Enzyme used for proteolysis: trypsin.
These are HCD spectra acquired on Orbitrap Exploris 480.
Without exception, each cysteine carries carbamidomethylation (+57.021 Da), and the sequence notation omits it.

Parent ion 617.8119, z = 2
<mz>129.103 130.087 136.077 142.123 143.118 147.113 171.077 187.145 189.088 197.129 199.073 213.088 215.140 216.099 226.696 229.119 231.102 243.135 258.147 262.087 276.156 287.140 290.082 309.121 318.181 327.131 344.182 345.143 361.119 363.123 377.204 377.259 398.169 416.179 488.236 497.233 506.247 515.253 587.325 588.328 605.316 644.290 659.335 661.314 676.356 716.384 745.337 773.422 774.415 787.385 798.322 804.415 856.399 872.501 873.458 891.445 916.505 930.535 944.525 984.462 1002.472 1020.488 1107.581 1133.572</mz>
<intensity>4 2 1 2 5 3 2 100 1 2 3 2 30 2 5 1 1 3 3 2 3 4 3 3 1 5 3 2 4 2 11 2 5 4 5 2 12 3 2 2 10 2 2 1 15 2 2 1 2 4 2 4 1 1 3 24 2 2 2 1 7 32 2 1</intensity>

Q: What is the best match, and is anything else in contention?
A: TLESQAVETEK - 99%

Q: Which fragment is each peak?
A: 129.103 -> y1-18 | 130.087 -> y1-17 | 147.113 -> y1 | 187.145 -> a2 | 197.129 -> b2-18 | 215.140 -> b2 | 216.099 -> int(SQ) | 229.119 -> int(VE) | 243.135 -> int(LE) | 258.147 -> y2-18 | 276.156 -> y2 | 327.131 -> int(ESQ-18) | 344.182 -> b3 | 345.143 -> int(ESQ) | 377.204 -> y3 | 416.179 -> int(ESQA) | 488.236 -> y4-18 | 506.247 -> y4 | 605.316 -> y5 | 676.356 -> y6 | 787.385 -> y7-17 | 804.415 -> y7 | 891.445 -> y8 | 1002.472 -> y9-18 | 1020.488 -> y9 | 1133.572 -> y10

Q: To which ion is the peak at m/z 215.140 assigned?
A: m/z 215.140, ion b2, the first 2 residues (TL), charge 1+.

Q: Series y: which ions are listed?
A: y1, y2, y3, y4, y5, y6, y7, y8, y9 and y10.

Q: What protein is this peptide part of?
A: Notchless protein homolog 1 (NLE1, Q9NVX2), residues 76 to 86.

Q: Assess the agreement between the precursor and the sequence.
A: From the calculated m/z, 617.8117, an error of +0.3 ppm follows.